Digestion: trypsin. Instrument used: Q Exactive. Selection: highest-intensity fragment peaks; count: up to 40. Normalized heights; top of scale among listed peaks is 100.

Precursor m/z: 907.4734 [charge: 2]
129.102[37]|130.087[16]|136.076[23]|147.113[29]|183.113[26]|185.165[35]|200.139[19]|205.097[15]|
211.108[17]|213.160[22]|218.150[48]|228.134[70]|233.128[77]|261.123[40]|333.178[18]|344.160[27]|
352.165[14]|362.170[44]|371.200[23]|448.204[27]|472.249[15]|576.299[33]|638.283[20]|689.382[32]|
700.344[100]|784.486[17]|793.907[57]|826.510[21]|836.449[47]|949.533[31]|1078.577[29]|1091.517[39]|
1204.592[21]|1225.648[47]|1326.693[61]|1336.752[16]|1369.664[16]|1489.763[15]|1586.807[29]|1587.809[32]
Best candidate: LNPYTFELFLKDDAK [99%]
Molecular formula: C86H128N18O25
Calculated monoisotopic mass: 1812.9298 Da
Intensity explained: 71%
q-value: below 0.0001
Measured neutral mass: 1812.932 Da
Stretches of unproven order: L1-N2
Fragment annotation:
129.10	y1-H2O
130.09	y1-NH3
136.08	Imm-Y
147.11	y1
200.14	a2
211.11	b2-NH3
218.15	y2
228.13	b2
233.13	internal PY-CO
261.12	internal PY
333.18	y3
344.16	internal PYT-H2O
362.17	internal PYT
448.20	y4
576.30	y5
638.28	internal PYTFE
689.38	y6
793.91	y13²⁺
836.45	y7
949.53	y8
1078.58	y9
1225.65	y10
1326.69	y11
1489.76	y12
1586.81	y13
1587.81	y13 M+1